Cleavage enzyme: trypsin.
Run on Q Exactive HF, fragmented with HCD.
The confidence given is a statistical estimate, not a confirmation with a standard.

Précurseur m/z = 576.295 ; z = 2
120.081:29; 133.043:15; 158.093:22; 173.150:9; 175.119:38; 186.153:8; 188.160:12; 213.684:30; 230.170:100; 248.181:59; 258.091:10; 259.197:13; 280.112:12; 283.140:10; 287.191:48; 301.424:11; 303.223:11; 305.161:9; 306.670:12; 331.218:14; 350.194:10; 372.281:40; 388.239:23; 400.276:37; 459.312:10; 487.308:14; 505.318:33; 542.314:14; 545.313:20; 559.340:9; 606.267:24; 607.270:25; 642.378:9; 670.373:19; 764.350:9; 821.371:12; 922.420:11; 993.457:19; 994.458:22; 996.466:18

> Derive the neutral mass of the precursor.
Multiplying (m/z − 1.00728) by 2 gives a neutral mass of 1150.575 Da.

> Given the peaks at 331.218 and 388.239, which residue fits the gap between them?
The two peaks differ by 57.021; this matches glycine (G), residue mass 57.021.

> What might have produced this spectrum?
[TMT6plex]-TGPGQC[Carbamidomethyl]FR (confidence 99%)

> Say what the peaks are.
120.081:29 imm. F; 133.043:15 imm. C(cam); 158.093:22 y1-NH3; 173.150:9 unassigned; 175.119:38 y1; 186.153:8 unassigned; 188.160:12 unassigned; 213.684:30 unassigned; 230.170:100 whole tag; 248.181:59 unassigned; 258.091:10 unassigned; 259.197:13 unassigned; 280.112:12 unassigned; 283.140:10 int. PGQ; 287.191:48 unassigned; 301.424:11 unassigned; 303.223:11 a1; 305.161:9 y2-NH3; 306.670:12 unassigned; 331.218:14 b1; 350.194:10 unassigned; 372.281:40 unassigned; 388.239:23 b2; 400.276:37 unassigned; 459.312:10 unassigned; 487.308:14 unassigned; 505.318:33 unassigned; 542.314:14 b4; 545.313:20 unassigned; 559.340:9 unassigned; 606.267:24 unassigned; 607.270:25 unassigned; 642.378:9 a5; 670.373:19 b5; 764.350:9 y6; 821.371:12 y7; 922.420:11 unassigned; 993.457:19 unassigned; 994.458:22 unassigned; 996.466:18 unassigned